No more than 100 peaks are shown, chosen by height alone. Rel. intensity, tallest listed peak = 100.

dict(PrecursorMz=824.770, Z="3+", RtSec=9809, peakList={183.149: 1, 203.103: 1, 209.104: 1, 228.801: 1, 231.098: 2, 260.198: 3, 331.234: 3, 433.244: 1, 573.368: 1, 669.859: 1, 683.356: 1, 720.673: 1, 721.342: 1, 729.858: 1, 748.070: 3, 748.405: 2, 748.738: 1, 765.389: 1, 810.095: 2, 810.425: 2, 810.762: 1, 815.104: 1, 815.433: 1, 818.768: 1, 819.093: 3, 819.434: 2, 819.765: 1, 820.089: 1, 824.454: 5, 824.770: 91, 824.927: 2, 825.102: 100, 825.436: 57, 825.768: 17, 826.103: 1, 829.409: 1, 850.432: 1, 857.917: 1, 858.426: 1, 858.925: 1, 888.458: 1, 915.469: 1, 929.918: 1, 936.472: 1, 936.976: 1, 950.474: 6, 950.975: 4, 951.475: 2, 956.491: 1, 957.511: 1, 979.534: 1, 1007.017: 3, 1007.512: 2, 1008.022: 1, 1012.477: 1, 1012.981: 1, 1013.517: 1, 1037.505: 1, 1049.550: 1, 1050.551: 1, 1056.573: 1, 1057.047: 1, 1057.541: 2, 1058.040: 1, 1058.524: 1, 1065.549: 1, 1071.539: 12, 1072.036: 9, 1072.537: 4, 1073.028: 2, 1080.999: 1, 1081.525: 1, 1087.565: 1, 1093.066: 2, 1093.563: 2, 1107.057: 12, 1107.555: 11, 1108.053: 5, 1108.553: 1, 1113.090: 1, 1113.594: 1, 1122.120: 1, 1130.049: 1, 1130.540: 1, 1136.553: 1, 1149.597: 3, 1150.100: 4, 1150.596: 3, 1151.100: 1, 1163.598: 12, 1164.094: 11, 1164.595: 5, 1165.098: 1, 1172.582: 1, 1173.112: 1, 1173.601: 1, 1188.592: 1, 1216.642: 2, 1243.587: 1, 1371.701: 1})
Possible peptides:
- TEISEMNRNINRLQAEIEALK: 0.90
Bond coverage: 8 of 20
Protein match: Keratin, type II cytoskeletal 8 (Krt8, P11679)
Species: Mus musculus
Annotated peaks: y2 260.198, y3 331.234, y5 573.368, y19(3+) 748.070, b2 231.098, b12(2+) 729.858, b14(2+) 850.432, b16(2+) 950.474, b17(2+) 1007.017, b18(2+) 1071.539, b19(2+) 1107.057, b20(2+) 1163.598, y19-NH3(2+) 1113.090, b12-NH3(2+) 721.342, a2 203.103, prec-H2O(3+) 818.768, prec-NH3(3+) 819.093, prec(3+) 824.770, y19(3+) iso1 748.405, y19(3+) iso2 748.738, prec-NH3(3+) iso1 819.434, prec-NH3(3+) iso2 819.765, prec(3+) iso1 825.102, prec(3+) iso2 825.436, prec(3+) iso3 825.768, b16(2+) iso1 950.975, b16(2+) iso2 951.475, b17(2+) iso1 1007.512, b17(2+) iso2 1008.022, b18(2+) iso1 1072.036, b18(2+) iso2 1072.537, b19(2+) iso1 1107.555, b19(2+) iso2 1108.053, b19(2+) iso3 1108.553, y19-NH3(2+) iso1 1113.594, b20(2+) iso1 1164.094, b20(2+) iso2 1164.595, b20(2+) iso3 1165.098

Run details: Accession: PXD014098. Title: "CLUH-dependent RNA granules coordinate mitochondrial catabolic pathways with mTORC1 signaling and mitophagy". In terms of species, the sample is from Mus musculus. Experimental condition: material: primary hepatocytes; genotype: liver-specific Cluh knockout. Digested with trypsin. Spectra were recorded on Q Exactive using HCD fragmentation.